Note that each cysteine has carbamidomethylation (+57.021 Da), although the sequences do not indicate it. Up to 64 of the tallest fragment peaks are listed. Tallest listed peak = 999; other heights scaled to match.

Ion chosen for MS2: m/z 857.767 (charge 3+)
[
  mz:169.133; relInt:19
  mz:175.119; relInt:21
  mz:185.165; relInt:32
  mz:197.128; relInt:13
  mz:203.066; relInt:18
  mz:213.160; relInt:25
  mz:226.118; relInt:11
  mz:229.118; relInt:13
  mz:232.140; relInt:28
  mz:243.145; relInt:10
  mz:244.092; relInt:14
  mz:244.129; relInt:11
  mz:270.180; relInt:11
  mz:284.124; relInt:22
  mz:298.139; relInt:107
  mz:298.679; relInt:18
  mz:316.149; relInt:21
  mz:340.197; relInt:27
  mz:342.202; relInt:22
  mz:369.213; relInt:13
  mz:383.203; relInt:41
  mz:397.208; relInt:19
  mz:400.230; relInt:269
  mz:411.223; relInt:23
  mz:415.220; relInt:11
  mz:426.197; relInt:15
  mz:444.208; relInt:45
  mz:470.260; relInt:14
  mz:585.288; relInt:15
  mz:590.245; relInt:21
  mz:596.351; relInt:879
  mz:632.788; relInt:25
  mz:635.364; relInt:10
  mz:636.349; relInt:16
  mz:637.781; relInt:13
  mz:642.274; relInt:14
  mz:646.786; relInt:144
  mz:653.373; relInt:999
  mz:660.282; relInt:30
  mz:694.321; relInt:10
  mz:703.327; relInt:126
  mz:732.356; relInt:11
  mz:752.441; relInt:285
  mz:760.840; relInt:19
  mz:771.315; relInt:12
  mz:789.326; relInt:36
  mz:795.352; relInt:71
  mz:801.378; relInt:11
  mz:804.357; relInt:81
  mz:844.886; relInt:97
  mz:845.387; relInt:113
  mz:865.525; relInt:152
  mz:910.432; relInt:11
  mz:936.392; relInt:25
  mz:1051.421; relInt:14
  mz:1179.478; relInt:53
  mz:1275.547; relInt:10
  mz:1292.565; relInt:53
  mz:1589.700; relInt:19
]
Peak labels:
- 175.119: y1 +R
- 232.140: y2 +G
- 400.230: y4 +PA
- 596.351: y6 +PV
- 298.679: y6(2+)
- 653.373: y7 +G
- 752.441: y8 +V
- 865.525: y9 +L
- 244.129: b3 +VGS
- 444.208: b5 +AE
- 660.282: b7 +SE
- 789.326: b8 +E
- 936.392: b9 +F
- 1051.421: b10 +D
- 1179.478: b11 +Q
- 1292.565: b12 +I
- 383.203: y4-17
- 636.349: y7-17
- 226.118: b3-18
- 426.197: b5-18
- 642.274: b7-18
- 771.315: b8-18
- 1275.547: b12-17
- 1589.700: b15-18
- 169.133: PV-28 internal
- 185.165: VL-28 internal
- 197.128: PV internal
- 203.066: DS internal
- 213.160: VL internal
- 229.118: LD internal
- 244.092: DQ internal
- 270.180: LVG internal
- 298.139: LDS-18 internal
- 316.149: LDS internal
- 342.202: ILD internal
- 415.220: LDSV internal
- 470.260: DQIL internal
Interpretation: VGSAESEEFDQILDSVLVGPVPAGR, probability 0.99
Modified residues: none
Molecular formula: C112H179N29O40
Calculated mass: 2570.2864 Da
Bonds covered: 15 of 24
Source protein: Histone chaperone ASF1B (ASF1B, Q9NVP2)
Taxon: Homo sapiens
Stretches of unproven order: V1-S3, A4-E5, S6-E7, L13-V16, P20-V21, P22-A23

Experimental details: Species sampled: Homo sapiens. Tandem mass spectra were obtained by HCD.